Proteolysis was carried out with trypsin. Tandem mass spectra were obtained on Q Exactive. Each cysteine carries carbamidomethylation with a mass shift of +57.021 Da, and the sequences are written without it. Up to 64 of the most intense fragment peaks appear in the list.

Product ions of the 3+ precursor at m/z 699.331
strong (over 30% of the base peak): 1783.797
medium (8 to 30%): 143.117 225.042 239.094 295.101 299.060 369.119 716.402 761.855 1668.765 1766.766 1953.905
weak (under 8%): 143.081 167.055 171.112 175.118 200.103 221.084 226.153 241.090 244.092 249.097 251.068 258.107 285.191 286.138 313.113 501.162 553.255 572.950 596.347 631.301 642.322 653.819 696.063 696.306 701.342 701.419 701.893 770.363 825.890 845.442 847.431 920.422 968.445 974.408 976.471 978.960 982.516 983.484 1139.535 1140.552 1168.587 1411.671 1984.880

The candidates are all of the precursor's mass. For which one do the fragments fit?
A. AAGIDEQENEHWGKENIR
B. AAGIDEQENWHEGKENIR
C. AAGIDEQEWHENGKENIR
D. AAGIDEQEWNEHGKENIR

Candidate B. Matched fragment ions of the b and y series: 10 for A, 12 for B, 9 for C and 10 for D.

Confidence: 0.99
Ions assigned: y_14 1783.797, y_16 1953.905, y_14-NH3 1766.766, internal-GI-CO 143.117, y_6 716.402, y_13 1668.765, y_12-NH3²⁺ 761.855, y_7 845.442, b_3 200.103, y_11 1411.671, y_12²⁺ 770.363, b_2 143.081, y_1 175.118, y_8 982.516, internal-EQ 258.107, y_13-H2O²⁺ 825.890, y_16-H2O²⁺ 968.445, internal-GID 286.138, y_9 1168.587, internal-EN 244.092, internal-GI 171.112